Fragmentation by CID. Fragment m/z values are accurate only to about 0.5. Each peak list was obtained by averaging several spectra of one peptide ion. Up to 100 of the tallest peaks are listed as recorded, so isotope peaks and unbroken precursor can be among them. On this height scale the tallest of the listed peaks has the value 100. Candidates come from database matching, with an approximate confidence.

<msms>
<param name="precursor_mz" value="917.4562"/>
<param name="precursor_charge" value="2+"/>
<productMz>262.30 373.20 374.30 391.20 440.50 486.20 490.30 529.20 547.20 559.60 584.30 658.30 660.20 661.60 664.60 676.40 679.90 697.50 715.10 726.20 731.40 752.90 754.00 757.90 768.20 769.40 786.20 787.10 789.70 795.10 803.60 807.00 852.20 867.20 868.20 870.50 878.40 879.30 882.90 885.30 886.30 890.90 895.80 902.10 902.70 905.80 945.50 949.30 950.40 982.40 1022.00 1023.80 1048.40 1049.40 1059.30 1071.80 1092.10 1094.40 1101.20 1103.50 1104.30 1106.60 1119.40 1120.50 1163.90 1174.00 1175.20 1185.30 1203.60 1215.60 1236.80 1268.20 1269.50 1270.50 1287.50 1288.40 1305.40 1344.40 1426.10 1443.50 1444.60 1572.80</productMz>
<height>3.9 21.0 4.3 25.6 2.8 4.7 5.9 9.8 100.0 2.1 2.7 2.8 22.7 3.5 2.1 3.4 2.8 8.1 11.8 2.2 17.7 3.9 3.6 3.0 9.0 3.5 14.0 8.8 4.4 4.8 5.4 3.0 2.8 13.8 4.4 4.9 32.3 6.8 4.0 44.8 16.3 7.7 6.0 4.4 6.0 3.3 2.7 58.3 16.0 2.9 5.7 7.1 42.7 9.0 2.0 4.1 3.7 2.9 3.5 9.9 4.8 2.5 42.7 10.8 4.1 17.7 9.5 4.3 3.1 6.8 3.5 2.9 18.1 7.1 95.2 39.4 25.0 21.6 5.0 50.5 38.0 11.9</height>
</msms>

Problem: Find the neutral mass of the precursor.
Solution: First m/z − 1.00728, then × 2: 1832.898 Da.

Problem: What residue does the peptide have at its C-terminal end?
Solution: Lysine, written K.

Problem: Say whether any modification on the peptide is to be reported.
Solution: Yes. What should be reported: oxidation on M10.

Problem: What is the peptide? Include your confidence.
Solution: DLTQAWAVAM[Oxidation]ALGVEDK
Confidence: 99%

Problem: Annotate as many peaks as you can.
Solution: 391.20 [y3] | 490.30 [y4] | 529.20 [b5] | 547.20 [y5] | 660.20 [y6] | 715.10 [b6] | 731.40 [y7] | 752.90 [y14^2] | 768.20 [b7-H2O] | 786.20 [b7] | 787.10 [b7 isotope] | 867.20 [b8-H2O] | 878.40 [y8] | 879.30 [y8 isotope] | 885.30 [b8] | 886.30 [b8 isotope] | 949.30 [y9] | 950.40 [y9 isotope] | 1048.40 [y10] | 1049.40 [y10 isotope] | 1103.50 [b10] | 1104.30 [b10 isotope] | 1119.40 [y11] | 1120.50 [y11 isotope] | 1269.50 [b12-H2O] | 1287.50 [b12] | 1288.40 [b12 isotope] | 1305.40 [y12] | 1344.40 [b13] | 1443.50 [b14] | 1444.60 [b14 isotope] | 1572.80 [b15]

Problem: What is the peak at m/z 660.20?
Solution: The identity of the m/z 660.20 peak is y6: the last 6 residues (LGVEDK), charge 1+.